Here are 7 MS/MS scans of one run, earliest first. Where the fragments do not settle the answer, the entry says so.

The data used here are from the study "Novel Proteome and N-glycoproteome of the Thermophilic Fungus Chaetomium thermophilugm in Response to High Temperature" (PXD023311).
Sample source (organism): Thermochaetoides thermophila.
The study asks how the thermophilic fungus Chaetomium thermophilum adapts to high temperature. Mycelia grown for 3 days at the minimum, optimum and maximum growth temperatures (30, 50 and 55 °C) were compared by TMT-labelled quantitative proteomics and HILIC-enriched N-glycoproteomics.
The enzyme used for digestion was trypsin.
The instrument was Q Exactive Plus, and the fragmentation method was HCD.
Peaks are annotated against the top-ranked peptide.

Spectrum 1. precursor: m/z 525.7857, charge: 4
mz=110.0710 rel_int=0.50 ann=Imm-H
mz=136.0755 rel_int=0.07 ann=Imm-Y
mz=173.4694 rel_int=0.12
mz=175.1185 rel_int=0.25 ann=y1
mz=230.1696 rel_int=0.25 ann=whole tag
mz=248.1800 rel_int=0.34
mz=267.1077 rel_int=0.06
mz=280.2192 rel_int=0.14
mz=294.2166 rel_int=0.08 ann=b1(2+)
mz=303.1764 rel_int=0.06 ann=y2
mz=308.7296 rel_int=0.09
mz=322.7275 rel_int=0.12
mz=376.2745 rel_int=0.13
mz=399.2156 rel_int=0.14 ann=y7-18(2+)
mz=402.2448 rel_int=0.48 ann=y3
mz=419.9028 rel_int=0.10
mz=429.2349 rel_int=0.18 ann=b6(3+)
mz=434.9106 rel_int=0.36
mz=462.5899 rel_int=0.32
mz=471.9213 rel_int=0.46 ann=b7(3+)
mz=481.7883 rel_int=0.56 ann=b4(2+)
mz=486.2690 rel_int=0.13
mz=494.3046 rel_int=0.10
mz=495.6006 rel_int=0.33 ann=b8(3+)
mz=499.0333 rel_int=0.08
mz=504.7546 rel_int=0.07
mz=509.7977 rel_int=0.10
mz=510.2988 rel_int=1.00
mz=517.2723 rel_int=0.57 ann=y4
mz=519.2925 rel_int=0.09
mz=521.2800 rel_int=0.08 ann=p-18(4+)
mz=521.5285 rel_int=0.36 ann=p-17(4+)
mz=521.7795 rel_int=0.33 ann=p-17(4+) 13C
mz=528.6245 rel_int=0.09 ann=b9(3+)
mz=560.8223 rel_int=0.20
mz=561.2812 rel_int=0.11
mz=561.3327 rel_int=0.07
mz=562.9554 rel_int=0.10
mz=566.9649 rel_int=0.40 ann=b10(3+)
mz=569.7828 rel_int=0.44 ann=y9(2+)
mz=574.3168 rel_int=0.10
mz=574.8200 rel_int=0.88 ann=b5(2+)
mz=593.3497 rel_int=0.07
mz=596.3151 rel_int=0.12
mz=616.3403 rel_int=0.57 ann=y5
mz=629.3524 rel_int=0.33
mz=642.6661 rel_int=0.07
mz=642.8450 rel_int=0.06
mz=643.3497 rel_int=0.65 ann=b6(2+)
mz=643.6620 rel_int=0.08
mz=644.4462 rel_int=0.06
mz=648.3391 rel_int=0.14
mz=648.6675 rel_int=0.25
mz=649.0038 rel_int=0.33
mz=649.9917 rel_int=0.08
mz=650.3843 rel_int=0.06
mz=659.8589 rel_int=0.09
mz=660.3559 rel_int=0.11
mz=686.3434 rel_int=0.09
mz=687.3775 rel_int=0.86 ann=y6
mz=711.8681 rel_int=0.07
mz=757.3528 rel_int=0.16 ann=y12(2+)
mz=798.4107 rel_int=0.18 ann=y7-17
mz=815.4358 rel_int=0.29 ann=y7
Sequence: [TMT6plex]-K[TMT6plex]PYDE[Carbamidomethyl]HQAVDVQR [about even, 45%] / [TMT6plex]-K[TMT6plex]PYD[Carbamidomethyl]EHQAVDVQR [less likely, 15%] / [TMT6plex]-K[TMT6plex]PYDEH[Carbamidomethyl]QAVDVQR [less likely, 10%] / something unlisted [less likely, 30%]

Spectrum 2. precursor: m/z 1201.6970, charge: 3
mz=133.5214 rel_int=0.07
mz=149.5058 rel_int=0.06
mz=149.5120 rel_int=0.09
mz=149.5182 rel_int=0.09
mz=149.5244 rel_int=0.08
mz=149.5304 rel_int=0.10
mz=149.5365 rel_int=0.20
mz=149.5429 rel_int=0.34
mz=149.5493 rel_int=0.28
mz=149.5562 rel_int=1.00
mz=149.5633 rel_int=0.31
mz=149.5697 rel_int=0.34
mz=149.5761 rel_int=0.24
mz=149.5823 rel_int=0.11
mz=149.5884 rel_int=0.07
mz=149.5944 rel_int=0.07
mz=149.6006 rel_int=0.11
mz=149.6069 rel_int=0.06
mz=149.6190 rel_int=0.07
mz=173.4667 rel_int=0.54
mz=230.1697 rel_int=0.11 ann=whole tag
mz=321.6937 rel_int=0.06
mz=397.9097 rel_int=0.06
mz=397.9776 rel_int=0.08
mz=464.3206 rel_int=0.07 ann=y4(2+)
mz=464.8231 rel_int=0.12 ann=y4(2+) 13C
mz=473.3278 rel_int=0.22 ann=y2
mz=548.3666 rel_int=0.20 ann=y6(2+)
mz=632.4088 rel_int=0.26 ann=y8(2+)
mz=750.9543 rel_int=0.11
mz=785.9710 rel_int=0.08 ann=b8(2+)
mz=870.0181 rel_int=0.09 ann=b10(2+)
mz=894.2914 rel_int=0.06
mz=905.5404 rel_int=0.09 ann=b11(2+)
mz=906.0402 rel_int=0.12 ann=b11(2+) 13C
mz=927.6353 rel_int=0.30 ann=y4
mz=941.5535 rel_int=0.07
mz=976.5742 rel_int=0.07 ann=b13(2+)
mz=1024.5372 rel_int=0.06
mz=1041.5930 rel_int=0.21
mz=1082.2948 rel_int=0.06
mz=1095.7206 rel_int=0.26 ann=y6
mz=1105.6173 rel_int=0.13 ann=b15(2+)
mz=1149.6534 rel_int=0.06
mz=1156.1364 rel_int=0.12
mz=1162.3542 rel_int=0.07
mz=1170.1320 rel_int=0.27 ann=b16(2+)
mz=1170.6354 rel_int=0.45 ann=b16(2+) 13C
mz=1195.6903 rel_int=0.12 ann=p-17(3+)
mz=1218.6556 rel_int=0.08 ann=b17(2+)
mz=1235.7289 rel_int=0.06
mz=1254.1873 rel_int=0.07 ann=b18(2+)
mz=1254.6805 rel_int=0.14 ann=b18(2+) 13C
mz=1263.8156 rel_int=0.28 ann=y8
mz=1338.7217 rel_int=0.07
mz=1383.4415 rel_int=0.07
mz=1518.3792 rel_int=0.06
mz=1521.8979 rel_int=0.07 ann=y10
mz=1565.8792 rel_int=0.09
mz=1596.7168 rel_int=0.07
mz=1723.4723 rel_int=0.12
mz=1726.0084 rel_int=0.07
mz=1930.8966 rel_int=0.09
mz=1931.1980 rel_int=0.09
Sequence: [TMT6plex]-EAPK[TMT6plex]K[TMT6plex]EEAPAAAAEEEPAPAPK[TMT6plex]PK[TMT6plex] as its M+1 isotope [highly likely, 90%]

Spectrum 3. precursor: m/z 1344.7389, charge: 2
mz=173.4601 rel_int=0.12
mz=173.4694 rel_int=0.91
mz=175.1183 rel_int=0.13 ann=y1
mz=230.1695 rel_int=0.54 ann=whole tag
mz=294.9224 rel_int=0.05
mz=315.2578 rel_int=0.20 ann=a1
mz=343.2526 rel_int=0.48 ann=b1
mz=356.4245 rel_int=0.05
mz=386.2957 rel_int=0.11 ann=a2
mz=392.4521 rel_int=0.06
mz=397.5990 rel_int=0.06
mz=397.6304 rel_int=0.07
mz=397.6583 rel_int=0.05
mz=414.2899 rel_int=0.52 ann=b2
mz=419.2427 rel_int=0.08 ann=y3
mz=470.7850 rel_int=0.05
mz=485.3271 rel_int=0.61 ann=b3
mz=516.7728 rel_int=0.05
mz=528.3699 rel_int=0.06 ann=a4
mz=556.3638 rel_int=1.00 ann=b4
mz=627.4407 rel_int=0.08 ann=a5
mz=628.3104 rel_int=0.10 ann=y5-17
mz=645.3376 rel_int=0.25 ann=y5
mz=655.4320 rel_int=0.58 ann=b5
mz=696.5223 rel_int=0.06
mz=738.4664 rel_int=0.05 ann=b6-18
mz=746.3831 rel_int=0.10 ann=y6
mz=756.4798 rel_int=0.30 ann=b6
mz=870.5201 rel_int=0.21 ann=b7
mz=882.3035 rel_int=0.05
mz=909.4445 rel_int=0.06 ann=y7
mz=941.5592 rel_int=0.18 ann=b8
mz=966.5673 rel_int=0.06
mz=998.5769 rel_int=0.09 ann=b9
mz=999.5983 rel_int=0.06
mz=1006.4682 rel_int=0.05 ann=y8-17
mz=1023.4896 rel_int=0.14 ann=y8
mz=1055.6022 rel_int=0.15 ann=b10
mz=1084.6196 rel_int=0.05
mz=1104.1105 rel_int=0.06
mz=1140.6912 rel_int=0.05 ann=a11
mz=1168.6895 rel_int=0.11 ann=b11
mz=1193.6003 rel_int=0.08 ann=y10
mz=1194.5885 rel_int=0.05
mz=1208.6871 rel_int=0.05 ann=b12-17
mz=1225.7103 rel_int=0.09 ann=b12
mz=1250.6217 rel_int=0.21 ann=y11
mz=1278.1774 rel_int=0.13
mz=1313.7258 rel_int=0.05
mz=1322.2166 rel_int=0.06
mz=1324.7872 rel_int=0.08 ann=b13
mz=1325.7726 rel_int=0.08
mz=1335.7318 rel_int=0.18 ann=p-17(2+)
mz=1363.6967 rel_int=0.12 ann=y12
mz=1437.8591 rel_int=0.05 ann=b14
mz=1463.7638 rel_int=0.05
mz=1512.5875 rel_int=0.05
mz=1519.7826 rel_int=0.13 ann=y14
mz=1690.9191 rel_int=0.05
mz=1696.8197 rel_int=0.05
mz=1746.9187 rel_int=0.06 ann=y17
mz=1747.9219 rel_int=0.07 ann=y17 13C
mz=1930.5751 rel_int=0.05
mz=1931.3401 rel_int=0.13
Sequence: [TMT6plex]-LAAAVTNAGGLGVLGGINYTPEMLR as its M+1 isotope [almost certain, 99%]

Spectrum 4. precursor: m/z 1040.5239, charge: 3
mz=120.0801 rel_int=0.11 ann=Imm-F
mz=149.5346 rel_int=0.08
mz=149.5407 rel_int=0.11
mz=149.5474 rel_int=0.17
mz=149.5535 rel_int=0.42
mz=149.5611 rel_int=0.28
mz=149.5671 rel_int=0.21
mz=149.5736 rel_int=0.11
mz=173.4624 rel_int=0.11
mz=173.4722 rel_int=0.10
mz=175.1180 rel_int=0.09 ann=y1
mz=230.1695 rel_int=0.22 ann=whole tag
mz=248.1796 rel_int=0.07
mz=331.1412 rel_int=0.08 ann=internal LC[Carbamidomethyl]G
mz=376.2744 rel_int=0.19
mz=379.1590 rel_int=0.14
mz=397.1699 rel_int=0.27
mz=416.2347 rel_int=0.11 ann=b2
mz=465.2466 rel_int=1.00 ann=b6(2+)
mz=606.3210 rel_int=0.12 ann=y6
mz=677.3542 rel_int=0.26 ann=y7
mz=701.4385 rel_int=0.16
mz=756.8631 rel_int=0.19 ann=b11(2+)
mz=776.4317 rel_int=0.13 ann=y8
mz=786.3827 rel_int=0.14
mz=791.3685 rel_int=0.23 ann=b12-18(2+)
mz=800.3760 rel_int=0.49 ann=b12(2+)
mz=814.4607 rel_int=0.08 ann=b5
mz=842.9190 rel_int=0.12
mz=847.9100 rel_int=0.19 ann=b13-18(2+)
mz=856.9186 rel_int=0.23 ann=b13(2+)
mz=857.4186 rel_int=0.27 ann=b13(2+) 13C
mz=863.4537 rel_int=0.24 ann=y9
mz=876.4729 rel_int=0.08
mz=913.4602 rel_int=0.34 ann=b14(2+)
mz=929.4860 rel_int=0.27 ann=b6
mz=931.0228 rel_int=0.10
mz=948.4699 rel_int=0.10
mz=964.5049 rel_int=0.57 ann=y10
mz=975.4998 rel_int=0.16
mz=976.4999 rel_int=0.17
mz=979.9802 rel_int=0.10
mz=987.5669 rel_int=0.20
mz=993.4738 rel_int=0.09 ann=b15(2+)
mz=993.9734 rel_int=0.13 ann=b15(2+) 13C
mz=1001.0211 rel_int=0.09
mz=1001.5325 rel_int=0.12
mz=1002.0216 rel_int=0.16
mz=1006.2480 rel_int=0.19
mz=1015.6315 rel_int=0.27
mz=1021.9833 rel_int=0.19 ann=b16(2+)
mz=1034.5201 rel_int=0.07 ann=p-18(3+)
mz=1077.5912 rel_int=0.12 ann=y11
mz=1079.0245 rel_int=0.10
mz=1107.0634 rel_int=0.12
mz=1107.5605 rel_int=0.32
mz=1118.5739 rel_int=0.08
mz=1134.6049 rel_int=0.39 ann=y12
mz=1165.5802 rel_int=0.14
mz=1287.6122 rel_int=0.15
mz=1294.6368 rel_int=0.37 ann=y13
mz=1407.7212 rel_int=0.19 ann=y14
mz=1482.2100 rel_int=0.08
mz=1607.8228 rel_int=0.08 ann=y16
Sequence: [TMT6plex]-ADRELN[Deamidated]FYGSESILC[Carbamidomethyl]GITSVATSVSGR [almost certain, 99%]

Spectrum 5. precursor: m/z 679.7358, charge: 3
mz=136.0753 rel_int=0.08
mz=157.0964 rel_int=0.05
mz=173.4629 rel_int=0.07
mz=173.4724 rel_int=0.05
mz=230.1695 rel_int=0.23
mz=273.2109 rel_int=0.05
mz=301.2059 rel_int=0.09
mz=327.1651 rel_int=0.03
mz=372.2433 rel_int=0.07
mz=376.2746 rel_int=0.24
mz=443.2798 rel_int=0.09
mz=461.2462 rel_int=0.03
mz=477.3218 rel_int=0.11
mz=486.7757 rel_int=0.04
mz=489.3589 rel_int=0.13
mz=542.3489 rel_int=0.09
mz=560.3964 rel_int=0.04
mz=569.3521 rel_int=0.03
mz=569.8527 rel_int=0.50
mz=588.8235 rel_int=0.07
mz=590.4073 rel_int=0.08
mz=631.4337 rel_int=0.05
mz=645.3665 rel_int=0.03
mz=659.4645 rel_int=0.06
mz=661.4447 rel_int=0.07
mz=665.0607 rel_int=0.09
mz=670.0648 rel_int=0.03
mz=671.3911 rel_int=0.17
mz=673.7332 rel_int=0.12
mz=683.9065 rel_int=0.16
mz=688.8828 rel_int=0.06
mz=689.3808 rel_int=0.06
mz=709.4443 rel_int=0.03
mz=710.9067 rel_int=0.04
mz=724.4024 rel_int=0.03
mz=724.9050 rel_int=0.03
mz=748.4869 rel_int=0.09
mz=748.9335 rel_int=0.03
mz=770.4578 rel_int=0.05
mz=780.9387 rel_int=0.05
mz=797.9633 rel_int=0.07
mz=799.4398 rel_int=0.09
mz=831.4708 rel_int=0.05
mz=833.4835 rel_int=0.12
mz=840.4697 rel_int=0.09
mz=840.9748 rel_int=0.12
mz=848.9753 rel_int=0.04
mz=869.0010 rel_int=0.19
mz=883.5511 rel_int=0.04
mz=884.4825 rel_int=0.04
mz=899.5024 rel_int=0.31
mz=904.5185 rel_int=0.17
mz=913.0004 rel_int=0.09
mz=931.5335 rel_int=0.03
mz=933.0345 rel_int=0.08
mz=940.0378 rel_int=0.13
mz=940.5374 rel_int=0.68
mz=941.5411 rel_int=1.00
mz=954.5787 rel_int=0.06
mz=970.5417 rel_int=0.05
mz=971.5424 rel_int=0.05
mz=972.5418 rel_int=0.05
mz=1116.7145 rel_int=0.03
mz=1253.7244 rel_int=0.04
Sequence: unknown

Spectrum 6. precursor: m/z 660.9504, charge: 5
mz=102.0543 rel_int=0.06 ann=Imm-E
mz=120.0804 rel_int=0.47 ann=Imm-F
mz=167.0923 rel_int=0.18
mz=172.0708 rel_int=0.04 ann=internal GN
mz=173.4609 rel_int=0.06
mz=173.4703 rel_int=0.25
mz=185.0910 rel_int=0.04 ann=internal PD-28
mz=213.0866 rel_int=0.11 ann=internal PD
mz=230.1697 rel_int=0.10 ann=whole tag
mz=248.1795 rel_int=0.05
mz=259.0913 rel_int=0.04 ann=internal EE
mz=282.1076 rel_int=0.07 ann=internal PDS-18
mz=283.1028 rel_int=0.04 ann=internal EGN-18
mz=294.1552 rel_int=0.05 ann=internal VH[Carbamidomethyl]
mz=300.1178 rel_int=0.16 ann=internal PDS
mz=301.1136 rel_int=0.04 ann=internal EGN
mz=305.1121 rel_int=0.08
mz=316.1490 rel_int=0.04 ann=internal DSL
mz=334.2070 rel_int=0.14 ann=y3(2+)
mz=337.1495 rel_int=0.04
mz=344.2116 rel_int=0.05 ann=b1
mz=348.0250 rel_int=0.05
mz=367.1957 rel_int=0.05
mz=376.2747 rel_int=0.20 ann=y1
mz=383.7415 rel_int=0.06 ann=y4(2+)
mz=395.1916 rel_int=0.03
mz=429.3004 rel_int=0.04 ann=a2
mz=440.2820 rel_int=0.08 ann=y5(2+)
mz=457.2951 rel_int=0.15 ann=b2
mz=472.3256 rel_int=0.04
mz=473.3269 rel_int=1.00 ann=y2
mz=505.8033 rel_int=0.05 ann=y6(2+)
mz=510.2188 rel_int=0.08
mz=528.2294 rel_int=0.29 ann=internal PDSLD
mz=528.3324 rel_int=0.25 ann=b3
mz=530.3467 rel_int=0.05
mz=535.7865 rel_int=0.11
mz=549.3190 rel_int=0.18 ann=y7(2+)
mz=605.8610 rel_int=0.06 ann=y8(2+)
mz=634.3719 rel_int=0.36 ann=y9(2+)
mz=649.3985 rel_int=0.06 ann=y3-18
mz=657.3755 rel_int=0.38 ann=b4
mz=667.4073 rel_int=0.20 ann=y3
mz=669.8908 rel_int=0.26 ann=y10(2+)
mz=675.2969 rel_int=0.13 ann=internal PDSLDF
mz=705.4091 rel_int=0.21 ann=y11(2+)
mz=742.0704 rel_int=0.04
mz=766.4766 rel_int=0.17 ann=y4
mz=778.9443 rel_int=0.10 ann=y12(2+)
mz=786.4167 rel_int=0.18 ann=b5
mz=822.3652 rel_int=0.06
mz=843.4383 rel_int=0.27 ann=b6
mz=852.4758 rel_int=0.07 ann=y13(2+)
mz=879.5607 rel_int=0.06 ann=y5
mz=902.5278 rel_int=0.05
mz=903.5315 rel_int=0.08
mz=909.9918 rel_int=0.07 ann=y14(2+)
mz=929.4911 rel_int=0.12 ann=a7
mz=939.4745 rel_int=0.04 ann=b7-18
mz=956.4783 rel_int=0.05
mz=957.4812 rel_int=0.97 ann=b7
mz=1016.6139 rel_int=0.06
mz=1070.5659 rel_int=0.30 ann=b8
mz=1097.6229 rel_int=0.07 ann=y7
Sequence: [TMT6plex]-NIAEEGNIPDSLDFFAAGLSMIVH[Carbamidomethyl]PK[TMT6plex] [more likely than not, 75%] / something unlisted [less likely, 25%]

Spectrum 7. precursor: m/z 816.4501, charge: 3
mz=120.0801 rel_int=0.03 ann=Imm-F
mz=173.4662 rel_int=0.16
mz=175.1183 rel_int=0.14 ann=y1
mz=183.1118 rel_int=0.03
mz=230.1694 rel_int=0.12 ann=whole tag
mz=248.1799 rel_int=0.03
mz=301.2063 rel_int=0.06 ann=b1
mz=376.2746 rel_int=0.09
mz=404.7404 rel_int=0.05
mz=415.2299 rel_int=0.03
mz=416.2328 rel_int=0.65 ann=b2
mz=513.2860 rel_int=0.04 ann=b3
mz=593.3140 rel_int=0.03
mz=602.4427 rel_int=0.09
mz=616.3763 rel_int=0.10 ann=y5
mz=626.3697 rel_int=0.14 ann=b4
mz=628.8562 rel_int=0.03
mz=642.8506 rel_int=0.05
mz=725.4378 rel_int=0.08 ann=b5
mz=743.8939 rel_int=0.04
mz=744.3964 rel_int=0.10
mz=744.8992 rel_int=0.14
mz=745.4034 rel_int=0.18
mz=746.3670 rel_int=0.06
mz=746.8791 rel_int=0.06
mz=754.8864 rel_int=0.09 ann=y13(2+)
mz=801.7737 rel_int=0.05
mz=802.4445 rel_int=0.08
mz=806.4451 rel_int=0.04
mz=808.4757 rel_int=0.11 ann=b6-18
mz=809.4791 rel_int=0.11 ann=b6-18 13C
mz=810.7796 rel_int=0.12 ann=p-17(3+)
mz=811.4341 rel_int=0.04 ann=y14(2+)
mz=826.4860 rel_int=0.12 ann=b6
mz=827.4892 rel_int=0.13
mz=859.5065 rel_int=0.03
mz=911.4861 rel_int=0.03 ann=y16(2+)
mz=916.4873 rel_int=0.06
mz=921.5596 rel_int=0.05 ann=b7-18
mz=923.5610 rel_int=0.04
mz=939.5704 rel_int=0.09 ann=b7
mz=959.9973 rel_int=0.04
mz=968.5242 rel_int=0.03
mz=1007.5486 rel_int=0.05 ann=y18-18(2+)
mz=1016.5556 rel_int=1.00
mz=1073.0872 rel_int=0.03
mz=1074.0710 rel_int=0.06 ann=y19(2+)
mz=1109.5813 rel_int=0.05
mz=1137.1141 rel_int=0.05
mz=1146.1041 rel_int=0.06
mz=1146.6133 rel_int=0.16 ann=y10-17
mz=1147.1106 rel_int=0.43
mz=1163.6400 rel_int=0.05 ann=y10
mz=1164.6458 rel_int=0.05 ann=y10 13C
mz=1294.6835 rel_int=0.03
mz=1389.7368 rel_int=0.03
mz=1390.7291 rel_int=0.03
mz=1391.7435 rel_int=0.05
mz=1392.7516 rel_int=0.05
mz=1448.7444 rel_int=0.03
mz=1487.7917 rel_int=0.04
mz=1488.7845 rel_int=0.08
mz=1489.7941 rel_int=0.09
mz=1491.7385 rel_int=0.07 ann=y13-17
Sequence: [TMT6plex]-ADPIVTLPPEFSALESLLQR plus a sodium ion in place of a proton (+21.982 Da), site not determined [highly likely, 90%]